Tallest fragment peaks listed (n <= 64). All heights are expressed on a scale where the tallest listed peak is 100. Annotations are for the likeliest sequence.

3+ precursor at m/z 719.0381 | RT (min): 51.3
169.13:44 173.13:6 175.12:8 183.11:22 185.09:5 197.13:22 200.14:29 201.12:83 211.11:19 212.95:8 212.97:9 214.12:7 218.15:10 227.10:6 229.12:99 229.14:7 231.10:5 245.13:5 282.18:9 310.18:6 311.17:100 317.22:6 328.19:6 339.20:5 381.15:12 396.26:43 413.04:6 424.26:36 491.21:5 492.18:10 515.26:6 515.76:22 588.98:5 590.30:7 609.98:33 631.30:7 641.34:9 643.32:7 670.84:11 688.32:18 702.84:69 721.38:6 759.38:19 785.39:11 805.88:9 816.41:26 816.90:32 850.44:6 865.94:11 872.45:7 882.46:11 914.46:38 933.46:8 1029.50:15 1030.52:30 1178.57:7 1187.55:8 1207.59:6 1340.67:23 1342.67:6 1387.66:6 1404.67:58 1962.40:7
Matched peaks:
ion	m/z
y2 +AK	218.15
y3 +V	317.22
y6 +M(+15.99)KE	721.38
y7 +E	850.44
y10 +AQE	1178.57
y12 +PE	1404.67
y12²⁺	702.84
y13²⁺ +I	759.38
y14²⁺ +N	816.41
y15²⁺ +V	865.94
y16²⁺ +P	914.46
y16³⁺	609.98
b2 +EV	229.12
b3 +V	328.19
y2-H2O	200.14
y12-CH4SO	1340.67
y12-NH3	1387.66
y12-CH4SO²⁺	670.84
y16-CH4SO²⁺	882.46
b2-H2O	211.11
b3-H2O	310.18
a2	201.12
internal-VP-CO	169.13
internal-VP	197.13
internal-VN	214.12
internal-PE	227.10
internal-PVN	311.17
internal-PVNI	424.26
y14²⁺ iso1	816.90
Best match: EVVPVNIPEAQEEM(+15.99)KEVAK (0.99)
Modified residues: oxidation on M14 | Elemental formula: C93H155N23O33S | Organism: Bos taurus | Neutral mass: 2154.092 Da

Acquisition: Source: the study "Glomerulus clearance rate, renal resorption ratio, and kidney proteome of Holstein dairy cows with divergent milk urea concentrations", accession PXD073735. Species of origin: Bos taurus. Recorded for this sample: strain: German Holstein; material: kidney cortex and medulla; medium: total mixed ration, 15% crude protein. The sample was digested using trypsin. For these measurements the instrument was Q Exactive HF.